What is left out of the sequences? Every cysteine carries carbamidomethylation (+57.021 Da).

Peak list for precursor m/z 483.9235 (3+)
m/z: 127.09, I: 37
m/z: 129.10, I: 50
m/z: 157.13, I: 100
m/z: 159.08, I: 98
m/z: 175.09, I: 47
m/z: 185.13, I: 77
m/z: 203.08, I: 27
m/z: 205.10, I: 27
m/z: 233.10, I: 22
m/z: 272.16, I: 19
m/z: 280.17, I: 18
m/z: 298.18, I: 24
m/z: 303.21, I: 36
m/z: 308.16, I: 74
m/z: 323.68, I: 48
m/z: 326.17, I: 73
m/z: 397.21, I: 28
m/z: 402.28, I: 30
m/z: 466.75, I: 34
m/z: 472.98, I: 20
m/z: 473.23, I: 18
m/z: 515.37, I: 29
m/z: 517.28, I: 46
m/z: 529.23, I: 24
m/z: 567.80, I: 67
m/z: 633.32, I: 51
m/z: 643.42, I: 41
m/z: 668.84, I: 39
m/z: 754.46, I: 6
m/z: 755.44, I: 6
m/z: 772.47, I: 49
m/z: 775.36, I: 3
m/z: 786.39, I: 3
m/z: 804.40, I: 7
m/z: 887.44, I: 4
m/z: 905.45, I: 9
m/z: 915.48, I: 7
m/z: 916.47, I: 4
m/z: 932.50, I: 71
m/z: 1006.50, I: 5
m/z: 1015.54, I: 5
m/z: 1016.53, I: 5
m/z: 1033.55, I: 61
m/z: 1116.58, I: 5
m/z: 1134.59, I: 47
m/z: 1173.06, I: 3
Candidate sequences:
1. IAMTTCEQIVRK 99%
Modified residues: only the fixed ones
Molecular formula: C60H108N18O19S2
Calculated mass: 1448.7480 Da
Mass error: +0.5 ppm
Intensity explained: 65%
Protein match: CCR4-NOT transcription complex subunit 1 (CNOT1, A5YKK6)
Residues: 1415-1426
Measured neutral mass: 1448.749 Da
Residues the ladder does not order: R11-K12
Peak annotations: 129.10 [y1-H2O]; 157.13 [a2]; 175.09 [internal-AM-CO]; 185.13 [b2]; 203.08 [internal-AM]; 205.10 [internal-MT-CO]; 233.10 [internal-MT]; 303.21 [y2]; 402.28 [y3]; 466.75 [y7++]; 515.37 [y4]; 517.28 [y8++]; 567.80 [y9++]; 633.32 [y10++]; 643.42 [y5]; 668.84 [y11++]; 754.46 [y6-H2O]; 755.44 [y6-NH3]; 772.47 [y6]; 915.48 [y7-NH3]; 932.50 [y7]; 1015.54 [y8-H2O]; 1016.53 [y8-NH3]; 1033.55 [y8]; 1116.58 [y9-H2O]; 1134.59 [y9]

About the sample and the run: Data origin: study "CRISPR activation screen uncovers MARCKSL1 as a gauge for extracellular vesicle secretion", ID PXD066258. The sample analysed here came from Homo sapiens. The enzyme used for digestion was trypsin. Dissociation method: HCD.